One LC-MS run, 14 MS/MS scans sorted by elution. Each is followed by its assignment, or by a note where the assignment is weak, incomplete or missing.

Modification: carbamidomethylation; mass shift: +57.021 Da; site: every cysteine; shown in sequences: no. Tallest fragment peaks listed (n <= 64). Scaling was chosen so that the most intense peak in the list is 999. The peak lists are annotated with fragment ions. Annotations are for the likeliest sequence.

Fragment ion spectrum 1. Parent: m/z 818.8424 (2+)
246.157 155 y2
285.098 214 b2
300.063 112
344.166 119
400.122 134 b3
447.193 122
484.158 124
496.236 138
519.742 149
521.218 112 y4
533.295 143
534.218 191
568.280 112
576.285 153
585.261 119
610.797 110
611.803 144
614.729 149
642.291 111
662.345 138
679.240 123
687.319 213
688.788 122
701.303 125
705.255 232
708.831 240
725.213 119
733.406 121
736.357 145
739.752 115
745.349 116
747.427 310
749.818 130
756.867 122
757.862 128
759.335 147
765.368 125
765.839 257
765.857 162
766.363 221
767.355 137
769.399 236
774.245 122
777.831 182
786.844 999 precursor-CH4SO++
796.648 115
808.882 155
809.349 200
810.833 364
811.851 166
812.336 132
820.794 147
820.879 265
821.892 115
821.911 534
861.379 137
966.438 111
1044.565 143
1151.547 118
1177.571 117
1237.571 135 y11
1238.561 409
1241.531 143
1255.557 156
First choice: HM(+15.99)DPSGTFVQCDAR
Conf.: 0.35

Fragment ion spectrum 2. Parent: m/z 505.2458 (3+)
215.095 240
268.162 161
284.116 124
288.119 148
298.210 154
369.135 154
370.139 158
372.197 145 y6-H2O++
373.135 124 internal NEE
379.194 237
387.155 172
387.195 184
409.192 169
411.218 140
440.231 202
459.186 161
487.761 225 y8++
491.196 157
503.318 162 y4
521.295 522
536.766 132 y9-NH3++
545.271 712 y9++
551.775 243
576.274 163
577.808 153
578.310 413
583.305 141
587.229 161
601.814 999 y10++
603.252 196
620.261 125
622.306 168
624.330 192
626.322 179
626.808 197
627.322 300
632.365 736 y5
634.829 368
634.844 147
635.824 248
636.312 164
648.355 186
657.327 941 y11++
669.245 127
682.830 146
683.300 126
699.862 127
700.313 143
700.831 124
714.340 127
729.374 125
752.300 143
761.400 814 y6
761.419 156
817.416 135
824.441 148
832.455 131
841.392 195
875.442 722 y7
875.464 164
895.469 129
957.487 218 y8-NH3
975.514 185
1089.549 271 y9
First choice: EAE(-18.01)LDVNEELDKK
Conf.: 0.85
Could also be: E(-18.01)AELDVNEELDKK, 0.05
The peaks do not settle the modification site.
Protein's organism: Homo sapiens
Residues the ladder does not order: E1-A2, L10-K13

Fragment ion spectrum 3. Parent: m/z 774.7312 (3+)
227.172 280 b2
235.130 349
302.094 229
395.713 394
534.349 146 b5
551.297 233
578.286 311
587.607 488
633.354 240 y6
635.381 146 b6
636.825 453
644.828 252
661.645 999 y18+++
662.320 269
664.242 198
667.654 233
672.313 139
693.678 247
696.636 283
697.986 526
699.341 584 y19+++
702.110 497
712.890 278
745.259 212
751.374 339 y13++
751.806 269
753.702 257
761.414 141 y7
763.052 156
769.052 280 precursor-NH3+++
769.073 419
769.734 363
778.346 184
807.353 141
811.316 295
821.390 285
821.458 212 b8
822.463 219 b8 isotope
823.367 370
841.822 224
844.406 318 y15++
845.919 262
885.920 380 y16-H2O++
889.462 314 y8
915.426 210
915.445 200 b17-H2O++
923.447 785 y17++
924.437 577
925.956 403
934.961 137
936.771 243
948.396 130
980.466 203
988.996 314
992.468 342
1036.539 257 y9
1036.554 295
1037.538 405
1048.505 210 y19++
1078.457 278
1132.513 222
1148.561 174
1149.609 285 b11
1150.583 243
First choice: LLIHGTADDNVHFQQSAQISK
Conf.: 0.99
Protein's organism: Homo sapiens
Termini: one end was not made by the enzyme
Residues the ladder does not order: A7-D8, D9-V11, S16-K21

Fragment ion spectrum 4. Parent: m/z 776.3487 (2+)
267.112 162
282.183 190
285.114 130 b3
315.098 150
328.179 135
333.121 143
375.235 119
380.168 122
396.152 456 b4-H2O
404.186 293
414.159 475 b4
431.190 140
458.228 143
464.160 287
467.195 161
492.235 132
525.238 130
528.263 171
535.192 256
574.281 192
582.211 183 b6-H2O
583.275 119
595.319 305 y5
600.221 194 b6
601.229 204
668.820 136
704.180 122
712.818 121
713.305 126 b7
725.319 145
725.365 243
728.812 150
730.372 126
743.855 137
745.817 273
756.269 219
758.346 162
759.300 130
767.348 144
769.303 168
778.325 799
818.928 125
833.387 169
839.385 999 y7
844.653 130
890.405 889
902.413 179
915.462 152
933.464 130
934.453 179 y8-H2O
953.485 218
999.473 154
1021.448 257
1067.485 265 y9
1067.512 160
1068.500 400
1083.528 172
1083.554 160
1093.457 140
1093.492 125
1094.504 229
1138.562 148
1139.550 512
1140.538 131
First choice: (+26.02)-NGSEADIDEGLYSR
Conf.: 0.40

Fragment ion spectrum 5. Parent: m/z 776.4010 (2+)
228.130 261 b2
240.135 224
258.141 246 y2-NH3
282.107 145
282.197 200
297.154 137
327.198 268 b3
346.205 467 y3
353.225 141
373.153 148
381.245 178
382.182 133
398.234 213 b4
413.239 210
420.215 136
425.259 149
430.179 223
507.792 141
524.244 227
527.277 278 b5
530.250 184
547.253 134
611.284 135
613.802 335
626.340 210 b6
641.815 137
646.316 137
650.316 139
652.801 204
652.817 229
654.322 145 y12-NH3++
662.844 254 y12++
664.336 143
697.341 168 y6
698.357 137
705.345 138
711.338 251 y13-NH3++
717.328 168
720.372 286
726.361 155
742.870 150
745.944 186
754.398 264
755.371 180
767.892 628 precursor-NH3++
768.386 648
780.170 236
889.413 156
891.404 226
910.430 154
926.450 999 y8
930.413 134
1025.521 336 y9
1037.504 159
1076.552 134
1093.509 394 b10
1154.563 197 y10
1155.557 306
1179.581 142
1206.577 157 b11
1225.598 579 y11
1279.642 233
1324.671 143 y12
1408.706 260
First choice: LNVAEVTQSEIAQK with a sodium ion in place of a proton (+21.982 Da) (unlocalised)
Conf.: 0.90
Protein's organism: Homo sapiens

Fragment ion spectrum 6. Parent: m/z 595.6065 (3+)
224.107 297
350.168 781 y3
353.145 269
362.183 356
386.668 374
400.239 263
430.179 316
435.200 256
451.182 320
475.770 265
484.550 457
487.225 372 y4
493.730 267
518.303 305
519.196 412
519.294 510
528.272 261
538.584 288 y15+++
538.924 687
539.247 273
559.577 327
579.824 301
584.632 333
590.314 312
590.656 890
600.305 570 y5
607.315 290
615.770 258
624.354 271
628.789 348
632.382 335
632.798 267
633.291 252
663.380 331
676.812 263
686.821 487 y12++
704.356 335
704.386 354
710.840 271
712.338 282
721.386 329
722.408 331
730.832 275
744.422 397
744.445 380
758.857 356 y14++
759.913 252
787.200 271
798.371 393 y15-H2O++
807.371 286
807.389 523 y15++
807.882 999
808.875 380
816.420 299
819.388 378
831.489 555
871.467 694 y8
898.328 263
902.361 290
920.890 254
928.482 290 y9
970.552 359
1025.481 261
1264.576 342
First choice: GNPGSHFCGGTLIHPSF
Conf.: 0.99
Protein's organism: Homo sapiens
Termini: one end was not made by the enzyme
Residues the ladder does not order: G1-N2, G4-S5, H6-C8, G10-L12, P15-F17

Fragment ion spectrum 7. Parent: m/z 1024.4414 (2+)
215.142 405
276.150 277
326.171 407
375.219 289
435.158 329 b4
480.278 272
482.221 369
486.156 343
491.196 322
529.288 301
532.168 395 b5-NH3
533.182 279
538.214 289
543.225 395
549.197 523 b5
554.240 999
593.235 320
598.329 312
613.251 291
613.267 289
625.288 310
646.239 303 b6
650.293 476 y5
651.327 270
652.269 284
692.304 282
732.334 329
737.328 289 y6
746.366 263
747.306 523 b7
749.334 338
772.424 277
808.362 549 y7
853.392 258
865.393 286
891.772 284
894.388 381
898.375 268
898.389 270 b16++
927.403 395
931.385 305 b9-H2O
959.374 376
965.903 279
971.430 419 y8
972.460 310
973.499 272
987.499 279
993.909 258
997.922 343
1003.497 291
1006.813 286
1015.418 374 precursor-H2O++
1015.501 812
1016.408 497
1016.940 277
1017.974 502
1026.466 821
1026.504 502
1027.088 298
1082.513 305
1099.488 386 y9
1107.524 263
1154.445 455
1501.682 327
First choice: STMDNPTTTQYASLM(+15.99)HSF
Conf.: 0.98
Protein's organism: Homo sapiens
Termini: one end was not made by the enzyme
Residues the ladder does not order: S1-D4, L14-H16, S17-F18

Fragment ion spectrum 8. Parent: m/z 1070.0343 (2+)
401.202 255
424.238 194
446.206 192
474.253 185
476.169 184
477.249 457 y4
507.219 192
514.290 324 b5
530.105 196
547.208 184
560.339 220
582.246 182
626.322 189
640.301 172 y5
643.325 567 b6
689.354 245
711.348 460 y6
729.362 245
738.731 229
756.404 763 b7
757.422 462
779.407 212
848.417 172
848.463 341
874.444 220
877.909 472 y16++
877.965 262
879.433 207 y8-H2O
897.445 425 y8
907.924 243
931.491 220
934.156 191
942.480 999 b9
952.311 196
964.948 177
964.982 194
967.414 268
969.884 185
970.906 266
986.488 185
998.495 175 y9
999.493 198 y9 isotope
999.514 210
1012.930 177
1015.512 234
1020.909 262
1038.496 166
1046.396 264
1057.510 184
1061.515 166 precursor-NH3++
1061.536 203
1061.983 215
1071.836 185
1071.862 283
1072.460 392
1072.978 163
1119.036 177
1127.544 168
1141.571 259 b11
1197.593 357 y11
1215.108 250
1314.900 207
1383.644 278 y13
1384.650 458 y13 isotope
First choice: VLTAEELN(+0.98)AAQTSVAYGCIK
Conf.: 0.90
Protein's organism: Homo sapiens
Residues the ladder does not order: V1-A4, N8-A9, A10-Q11, S13-V14, G17-K20

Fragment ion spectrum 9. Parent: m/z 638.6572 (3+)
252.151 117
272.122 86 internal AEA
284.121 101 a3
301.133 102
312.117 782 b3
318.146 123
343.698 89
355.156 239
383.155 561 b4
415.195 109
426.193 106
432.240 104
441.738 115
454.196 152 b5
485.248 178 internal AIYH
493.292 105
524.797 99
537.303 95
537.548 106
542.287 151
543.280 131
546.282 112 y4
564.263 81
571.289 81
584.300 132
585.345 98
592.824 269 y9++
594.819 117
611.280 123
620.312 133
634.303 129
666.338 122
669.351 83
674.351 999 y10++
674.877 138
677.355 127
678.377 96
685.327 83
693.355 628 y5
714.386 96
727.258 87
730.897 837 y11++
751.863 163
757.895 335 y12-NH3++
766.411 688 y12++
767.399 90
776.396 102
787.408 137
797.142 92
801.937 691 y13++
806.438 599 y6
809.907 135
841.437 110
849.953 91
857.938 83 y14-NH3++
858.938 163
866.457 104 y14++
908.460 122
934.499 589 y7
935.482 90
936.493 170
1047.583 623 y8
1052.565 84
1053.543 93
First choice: (-18.01)-EAEAAIYHLQLFEELR
Conf.: 0.75

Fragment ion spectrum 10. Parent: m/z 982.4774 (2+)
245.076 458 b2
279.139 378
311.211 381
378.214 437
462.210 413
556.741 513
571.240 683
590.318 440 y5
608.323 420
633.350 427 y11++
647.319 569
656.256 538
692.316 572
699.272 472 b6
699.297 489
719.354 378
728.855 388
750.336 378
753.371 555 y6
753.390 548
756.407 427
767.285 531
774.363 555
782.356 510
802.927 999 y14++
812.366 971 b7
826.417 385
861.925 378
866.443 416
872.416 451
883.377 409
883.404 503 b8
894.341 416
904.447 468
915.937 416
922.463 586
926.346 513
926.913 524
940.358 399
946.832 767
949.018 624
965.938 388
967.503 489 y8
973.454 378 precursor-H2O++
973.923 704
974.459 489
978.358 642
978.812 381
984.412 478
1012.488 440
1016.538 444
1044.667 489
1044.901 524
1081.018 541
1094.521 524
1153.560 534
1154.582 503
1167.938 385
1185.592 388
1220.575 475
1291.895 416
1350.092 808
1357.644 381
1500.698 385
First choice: DEDPLELANTLYNN(+0.98)TIK
Conf.: 0.25
Could also be: DEDPLELANTLYN(+0.98)NTIK, 0.25
The peaks do not settle the modification site.

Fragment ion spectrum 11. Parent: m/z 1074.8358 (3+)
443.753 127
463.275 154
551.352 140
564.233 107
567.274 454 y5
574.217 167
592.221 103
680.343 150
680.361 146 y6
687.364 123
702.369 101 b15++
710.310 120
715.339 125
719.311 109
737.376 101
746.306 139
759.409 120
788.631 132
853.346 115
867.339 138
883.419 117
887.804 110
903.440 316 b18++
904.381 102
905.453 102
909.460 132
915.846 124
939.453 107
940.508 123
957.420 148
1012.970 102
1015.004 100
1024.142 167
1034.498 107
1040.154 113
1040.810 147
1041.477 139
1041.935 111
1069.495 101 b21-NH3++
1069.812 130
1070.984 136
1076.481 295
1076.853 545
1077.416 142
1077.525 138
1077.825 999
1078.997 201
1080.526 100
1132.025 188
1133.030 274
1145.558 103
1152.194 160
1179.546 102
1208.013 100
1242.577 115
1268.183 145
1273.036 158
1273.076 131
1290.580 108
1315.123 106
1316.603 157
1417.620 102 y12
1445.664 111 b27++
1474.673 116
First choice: KPVIAAVN(+0.98)GYAFGGGCELAMM(+15.99)CDIIYAGEK
Conf.: 0.25
Could also be: KPVIAAVN(+0.98)GYAFGGGCELAM(+15.99)MCDIIYAGEK, 0.25
The peaks do not settle the modification site.

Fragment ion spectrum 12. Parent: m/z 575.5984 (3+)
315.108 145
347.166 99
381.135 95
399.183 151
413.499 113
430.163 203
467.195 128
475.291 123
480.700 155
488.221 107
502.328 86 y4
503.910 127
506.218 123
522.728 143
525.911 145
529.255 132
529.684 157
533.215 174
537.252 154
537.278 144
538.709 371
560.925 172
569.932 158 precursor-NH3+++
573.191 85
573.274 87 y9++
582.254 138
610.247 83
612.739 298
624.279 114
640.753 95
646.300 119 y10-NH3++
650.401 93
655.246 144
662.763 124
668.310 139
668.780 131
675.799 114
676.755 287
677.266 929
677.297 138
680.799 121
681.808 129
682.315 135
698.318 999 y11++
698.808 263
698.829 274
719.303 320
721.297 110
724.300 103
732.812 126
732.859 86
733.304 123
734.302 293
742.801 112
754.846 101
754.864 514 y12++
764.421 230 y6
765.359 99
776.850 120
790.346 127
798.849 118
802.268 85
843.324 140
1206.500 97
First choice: DTISYTELDFELIK with a calcium ion in place of two protons (+37.947 Da); the site is not settled
Conf.: 0.40

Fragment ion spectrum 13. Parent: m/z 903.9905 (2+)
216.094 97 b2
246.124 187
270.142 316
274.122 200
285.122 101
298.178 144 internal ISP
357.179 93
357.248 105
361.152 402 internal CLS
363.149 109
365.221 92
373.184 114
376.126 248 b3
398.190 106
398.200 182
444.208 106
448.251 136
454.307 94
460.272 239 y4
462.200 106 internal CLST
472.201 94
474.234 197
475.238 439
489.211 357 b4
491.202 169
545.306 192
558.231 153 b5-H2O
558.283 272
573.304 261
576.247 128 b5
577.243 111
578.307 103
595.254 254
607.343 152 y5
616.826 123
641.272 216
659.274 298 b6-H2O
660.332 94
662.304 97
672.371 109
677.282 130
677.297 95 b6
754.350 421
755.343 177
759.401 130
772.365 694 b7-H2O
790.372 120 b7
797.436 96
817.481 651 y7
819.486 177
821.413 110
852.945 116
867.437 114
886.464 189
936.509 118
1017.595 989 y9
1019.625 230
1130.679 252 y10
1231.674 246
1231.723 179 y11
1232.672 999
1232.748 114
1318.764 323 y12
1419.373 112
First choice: SQCLSTIISPLFAELK
Conf.: 0.99
Protein's organism: Homo sapiens
Termini: one end was not made by the enzyme
Residues the ladder does not order: S1-Q2, I8-S9, P10-L11, A13-K16

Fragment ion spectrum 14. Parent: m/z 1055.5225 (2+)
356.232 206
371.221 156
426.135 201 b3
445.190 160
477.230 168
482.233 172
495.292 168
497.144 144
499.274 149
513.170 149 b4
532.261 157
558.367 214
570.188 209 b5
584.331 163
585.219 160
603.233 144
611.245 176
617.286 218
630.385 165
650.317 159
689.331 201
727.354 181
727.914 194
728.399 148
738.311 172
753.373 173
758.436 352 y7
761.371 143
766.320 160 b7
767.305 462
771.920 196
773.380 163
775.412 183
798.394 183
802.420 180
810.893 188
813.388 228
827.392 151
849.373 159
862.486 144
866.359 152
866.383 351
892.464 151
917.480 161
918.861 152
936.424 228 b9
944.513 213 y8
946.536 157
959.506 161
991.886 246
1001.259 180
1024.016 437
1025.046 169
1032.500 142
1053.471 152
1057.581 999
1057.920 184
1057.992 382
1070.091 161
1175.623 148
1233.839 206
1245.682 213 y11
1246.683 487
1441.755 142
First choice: YM(+15.99)N(+0.98)SGPVVAMVWEGLNVVK
Conf.: 0.50

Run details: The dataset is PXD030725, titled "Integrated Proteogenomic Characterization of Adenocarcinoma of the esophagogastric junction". The sample was taken from Homo sapiens. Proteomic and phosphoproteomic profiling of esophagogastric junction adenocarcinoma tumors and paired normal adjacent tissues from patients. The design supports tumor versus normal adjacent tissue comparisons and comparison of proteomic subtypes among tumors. The sample: material: esophagogastric junction tissue. Protein cleavage by trypsin. The mass spectrometer used for acquisition was autoflex.